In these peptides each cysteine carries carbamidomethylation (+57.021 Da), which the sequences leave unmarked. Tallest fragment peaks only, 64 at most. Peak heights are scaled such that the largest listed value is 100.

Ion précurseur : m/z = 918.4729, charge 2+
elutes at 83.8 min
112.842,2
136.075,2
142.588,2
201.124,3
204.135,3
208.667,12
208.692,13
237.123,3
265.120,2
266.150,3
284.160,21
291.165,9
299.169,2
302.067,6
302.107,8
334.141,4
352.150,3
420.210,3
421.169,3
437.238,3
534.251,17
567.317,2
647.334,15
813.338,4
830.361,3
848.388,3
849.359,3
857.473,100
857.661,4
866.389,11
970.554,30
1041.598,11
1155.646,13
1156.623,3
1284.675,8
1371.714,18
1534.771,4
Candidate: ISTYSENALPILNESGK
Confidence: 99%
Modified residues: none; Chemical formula: C80H130N20O29; Calculated mass: 1834.9313 Da; Precursor mass error: -0.0 ppm; Matched intensity: 81%; Cleavages seen: 13 of 16; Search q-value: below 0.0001; Taxon: Liquorilactobacillus hordei; Observed mass: 1834.931 Da
What each peak is:
* 204.135 = y2
* 291.165 = y3
* 420.210 = y4
* 534.251 = y5
* 647.334 = y6
* 857.473 = y8
* 970.554 = y9
* 1041.598 = y10
* 1155.646 = y11
* 1284.675 = y12
* 1371.714 = y13
* 1534.771 = y14
* 201.124 = b2
* 866.389 = b8
* 284.160 = b3-H2O
* 848.388 = b8-H2O
* 849.359 = b8-NH3
* 237.123 = internal TY-CO
* 265.120 = internal TY
* 299.169 = internal NAL
* 334.141 = internal STY-H2O
* 352.150 = internal STY
* 567.317 = internal PILNE
* 136.075 = imm. Y

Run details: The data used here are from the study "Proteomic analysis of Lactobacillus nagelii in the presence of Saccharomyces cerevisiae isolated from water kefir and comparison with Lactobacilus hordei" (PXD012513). Digested with trypsin. Fragmentation by HCD; spectra measured on Q Exactive HF.